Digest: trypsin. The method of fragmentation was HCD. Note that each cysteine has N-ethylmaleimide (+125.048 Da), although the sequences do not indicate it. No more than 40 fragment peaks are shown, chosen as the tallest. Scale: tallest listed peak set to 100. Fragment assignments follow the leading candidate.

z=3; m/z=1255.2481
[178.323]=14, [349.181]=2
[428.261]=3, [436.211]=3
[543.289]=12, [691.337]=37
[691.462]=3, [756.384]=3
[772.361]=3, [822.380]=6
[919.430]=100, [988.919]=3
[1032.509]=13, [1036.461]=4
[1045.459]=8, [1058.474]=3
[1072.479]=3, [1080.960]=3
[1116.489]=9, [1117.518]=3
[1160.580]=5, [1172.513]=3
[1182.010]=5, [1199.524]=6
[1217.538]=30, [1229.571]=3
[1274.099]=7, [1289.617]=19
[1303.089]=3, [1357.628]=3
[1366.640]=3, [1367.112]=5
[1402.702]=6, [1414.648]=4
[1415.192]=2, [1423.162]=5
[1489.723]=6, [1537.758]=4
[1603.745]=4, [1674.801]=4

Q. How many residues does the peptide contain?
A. It has 38 residues.

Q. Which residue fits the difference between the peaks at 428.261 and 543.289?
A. Observed difference: 115.028. Matching residue: asparagine (N) with deamidation. Residue mass: 115.027.

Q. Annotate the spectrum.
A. 349.181 [y(3)]; 428.261 [b(4)]; 436.211 [y(4)]; 543.289 [b(5)]; 691.337 [y(7)]; 772.361 [b(8)]; 822.380 [y(8)]; 919.430 [y(9)]; 988.919 [b(21)++]; 1032.509 [y(10)]; 1036.461 [b(22)-H2O++]; 1045.459 [b(11)]; 1072.479 [b(23)-NH3++]; 1116.489 [b(12)]; 1160.580 [y(11)]; 1172.513 [b(25)-H2O++]; 1199.524 [b(13)-H2O]; 1217.538 [b(13)]; 1229.571 [b(26)-NH3++]; 1274.099 [y(25)++]; 1289.617 [y(12)]; 1357.628 [b(28)-H2O++]; 1366.640 [b(28)++]; 1402.702 [y(13)]; 1414.648 [b(29)-NH3++]; 1423.162 [b(29)++]; 1489.723 [y(14)]; 1603.745 [y(15)]; 1674.801 [y(16)]

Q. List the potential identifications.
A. VRATN(deam)GGDSGEATPSSSEANSLANSIEQLPMPSASSSR
Assignment confidence: 0.98

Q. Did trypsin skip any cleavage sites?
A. Total missed: 1 (after R2).

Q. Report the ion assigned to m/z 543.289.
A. The ion at m/z 543.289 is b(5), corresponding to the first 5 residues (VRATN), charge 1+.

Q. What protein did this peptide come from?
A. Putative cystathionine gamma-synthase (FGENESH: predicted gene_16.105, A0A0K3CQE2, Rhodotorula toruloides), residues 266 to 303.

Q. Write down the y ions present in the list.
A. y3, y4, y7, y8, y9, y10, y11, y12, y13, y14, y15, y16 and y25.